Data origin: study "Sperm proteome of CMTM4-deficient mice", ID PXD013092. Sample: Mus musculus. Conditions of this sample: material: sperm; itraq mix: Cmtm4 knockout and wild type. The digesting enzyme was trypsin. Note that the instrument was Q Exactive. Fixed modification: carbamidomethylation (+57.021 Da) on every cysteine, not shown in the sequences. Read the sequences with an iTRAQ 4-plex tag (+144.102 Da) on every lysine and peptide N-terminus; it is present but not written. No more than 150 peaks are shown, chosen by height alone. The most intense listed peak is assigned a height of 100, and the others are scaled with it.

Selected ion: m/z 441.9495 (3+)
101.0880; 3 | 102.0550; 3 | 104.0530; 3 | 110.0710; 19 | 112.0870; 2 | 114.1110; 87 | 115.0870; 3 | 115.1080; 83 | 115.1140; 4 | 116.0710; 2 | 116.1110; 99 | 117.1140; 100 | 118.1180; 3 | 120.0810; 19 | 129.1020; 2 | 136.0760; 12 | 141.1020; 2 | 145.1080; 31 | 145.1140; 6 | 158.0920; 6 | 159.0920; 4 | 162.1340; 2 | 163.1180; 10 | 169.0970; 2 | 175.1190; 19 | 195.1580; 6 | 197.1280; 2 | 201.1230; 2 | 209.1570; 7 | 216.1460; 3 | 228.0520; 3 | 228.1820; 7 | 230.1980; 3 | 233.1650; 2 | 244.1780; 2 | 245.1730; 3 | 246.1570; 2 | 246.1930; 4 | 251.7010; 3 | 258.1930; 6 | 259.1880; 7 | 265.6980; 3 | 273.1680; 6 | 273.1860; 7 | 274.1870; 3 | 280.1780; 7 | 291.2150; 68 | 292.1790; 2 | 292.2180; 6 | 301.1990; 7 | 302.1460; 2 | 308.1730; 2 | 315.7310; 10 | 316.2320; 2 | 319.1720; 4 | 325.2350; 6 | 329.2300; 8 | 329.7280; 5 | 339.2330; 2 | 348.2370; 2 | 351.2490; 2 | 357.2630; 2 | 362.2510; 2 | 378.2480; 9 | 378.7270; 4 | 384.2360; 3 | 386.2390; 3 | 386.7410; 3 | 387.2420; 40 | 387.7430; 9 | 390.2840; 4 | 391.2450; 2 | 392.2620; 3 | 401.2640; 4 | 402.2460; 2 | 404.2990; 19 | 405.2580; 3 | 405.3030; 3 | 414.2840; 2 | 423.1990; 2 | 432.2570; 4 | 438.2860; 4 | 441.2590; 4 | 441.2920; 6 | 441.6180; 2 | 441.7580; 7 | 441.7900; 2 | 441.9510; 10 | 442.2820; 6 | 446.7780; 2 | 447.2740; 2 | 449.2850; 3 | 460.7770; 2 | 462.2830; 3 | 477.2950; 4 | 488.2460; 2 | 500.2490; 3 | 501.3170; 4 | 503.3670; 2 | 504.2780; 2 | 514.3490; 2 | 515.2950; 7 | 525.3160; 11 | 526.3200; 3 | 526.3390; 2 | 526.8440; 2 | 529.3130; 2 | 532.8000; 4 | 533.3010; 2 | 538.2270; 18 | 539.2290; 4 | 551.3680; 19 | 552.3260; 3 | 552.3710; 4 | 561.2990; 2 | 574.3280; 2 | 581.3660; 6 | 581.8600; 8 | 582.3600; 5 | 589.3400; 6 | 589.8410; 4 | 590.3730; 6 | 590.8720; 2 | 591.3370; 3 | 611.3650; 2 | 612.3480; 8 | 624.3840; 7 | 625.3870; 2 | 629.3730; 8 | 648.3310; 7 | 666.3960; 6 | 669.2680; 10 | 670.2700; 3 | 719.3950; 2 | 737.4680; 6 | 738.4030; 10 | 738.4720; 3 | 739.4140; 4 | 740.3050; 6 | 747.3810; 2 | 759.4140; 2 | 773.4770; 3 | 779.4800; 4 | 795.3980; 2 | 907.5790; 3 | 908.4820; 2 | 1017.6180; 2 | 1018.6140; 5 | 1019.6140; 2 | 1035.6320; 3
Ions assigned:
| m/z | ion |
|---|---|
| 291.2150 | y1 +K |
| 404.2990 | y2 +L |
| 551.3680 | y3 +F |
| 666.3960 | y4 +D |
| 779.4800 | y5 +L |
| 526.3390 | y6++ +K |
| 273.1680 | b1 +Q |
| 273.1860 | b2++ +K |
| 773.4770 | b4 +LD |
| 387.2420 | b4++ |
| 460.7770 | b5++ +F |
| 378.7270 | b4-NH3++ |
| 245.1730 | a1 |
| 441.9510 | prec+++ |
| 501.3170 | internal KLD |
| 120.0810 | imm F |
| 145.1080 | cleaved tag |
| 114.1110 | tag reporter |
| 115.1080 | tag reporter |
| 115.1140 | tag reporter |
| 116.1110 | tag reporter |
| 117.1140 | tag reporter |
| 118.1180 | tag reporter isotope |
| 292.2180 | y1 isotope |
| 387.7430 | b4++ isotope |
| 405.3030 | y2 isotope |
| 442.2820 | prec+++ isotope |
| 526.8440 | y6++ isotope |
| 552.3710 | y3 isotope |
Interpretation: QKLDFLK
ID confidence: secure
Modifications: only the fixed ones; Elemental formula: C54[13C]9H106N13[15N]3O14; Monoisotopic mass: 1322.8287 Da; Share of listed intensity explained: 55%; Bond coverage: 6 of 6; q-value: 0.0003; Source protein: Transmembrane 9 superfamily member 2 (Tm9sf2, P58021); Protein's organism: Mus musculus; Neutral mass: 1322.827 Da; Stretches of unproven order: none